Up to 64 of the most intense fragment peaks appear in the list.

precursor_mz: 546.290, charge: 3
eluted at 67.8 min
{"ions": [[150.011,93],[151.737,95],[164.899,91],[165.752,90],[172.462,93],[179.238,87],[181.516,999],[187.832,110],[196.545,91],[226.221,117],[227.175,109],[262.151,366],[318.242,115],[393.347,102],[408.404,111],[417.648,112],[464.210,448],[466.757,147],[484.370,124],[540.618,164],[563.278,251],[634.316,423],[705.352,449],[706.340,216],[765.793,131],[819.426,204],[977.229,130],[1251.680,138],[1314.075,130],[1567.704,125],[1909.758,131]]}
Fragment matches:
y7: 705.352
y4: 464.210
y6: 634.316
y2: 262.151
y5: 563.278
b7: 706.340
b8: 819.426
precursor-NH3 3+: 540.618
b2: 227.175
Best candidate: LLYGGSDLLAAVSDSR 0.99
Formula: C71H117N19O25; Theoretical neutral mass: 1635.8468 Da; Cleavages seen: 8 of 15; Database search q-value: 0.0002; Protein match: Glutathione hydrolase (CHLRE_17g698650v5, A0A2K3CNS7); Location: 638-653; Observed mass: 1635.848 Da

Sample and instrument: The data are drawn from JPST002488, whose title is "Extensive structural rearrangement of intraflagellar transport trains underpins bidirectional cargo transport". Species of origin: Chlamydomonas reinhardtii. The sample: strain: CC-4422 (dhc1b-3, mt+); genotype: dhc1b-3 temperature-sensitive dynein-2 heavy chain mutant; material: cilia; treatment: 34 °C for 10 hours, in situ DSSO cross-linking; medium: Tris-acetate-phosphate (TAP); extract: DSSO cross-linked peptides, size exclusion chromatography fraction; fraction: SEC C4. The peptides result from digestion with trypsin. The experiment used Orbitrap Eclipse as its mass spectrometer.